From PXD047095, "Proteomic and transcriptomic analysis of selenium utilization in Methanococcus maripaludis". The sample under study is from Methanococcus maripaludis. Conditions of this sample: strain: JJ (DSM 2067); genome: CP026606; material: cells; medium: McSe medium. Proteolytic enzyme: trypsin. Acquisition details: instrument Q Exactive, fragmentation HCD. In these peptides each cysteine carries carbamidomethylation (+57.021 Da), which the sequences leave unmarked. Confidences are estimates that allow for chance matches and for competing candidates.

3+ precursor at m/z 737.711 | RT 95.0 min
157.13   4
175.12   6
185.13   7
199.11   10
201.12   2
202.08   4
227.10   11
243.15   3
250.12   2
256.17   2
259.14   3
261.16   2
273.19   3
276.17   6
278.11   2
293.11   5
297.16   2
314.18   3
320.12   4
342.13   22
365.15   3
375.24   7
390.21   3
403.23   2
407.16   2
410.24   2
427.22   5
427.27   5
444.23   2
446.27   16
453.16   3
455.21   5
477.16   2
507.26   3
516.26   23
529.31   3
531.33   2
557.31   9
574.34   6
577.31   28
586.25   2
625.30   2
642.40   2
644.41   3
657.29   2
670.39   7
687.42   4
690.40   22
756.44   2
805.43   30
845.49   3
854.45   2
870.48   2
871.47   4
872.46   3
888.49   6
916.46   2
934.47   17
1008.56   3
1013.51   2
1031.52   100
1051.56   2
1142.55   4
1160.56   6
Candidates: {"LAAK(carb)FLSNYEPEDIMAVTR": "good"}
Elemental formula: C98H155N25O31S
Explained intensity: 90%
Bond coverage: 16 of 18
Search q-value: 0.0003
From protein: Small ribosomal subunit protein uS2 (rps2, Q6LZG2)
Protein's organism: Methanococcus maripaludis
Precursor neutral mass: 2210.111 Da
Order not fixed by the main ion series: L1-A2, S7-N8
What each peak is: a2 = 157.13; y1 = 175.12; b2 = 185.13; internal EP-28 = 199.11; internal LS = 201.12; internal SN = 202.08; internal EP = 227.10; internal AK(carb) = 243.15; internal NY-28 = 250.12; b3 = 256.17; y2-17 = 259.14; internal FL = 261.16; y2 = 276.17; internal NY = 278.11; internal YE = 293.11; internal AAK(carb) = 314.18; internal PED = 342.13; internal SNY = 365.15; y3 = 375.24; internal AK(carb)F = 390.21; internal NYE = 407.16; b4-17 = 410.24; b4 = 427.27; y4 = 446.27; internal PEDI = 455.21; y9-18^2 = 507.26; y9^2 = 516.26; b5-17 = 557.31; b5 = 574.34; y5 = 577.31; internal PEDIM = 586.25; internal PEDIMA = 657.29; b6-17 = 670.39; b6 = 687.42; y6 = 690.40; b7-18 = 756.44; y7 = 805.43; b8-18 = 870.48; b8-17 = 871.47; b8 = 888.49; y8-18 = 916.46; y8 = 934.47; y9-18 = 1013.51; y9 = 1031.52; b9 = 1051.56; y10-18 = 1142.55; y10 = 1160.56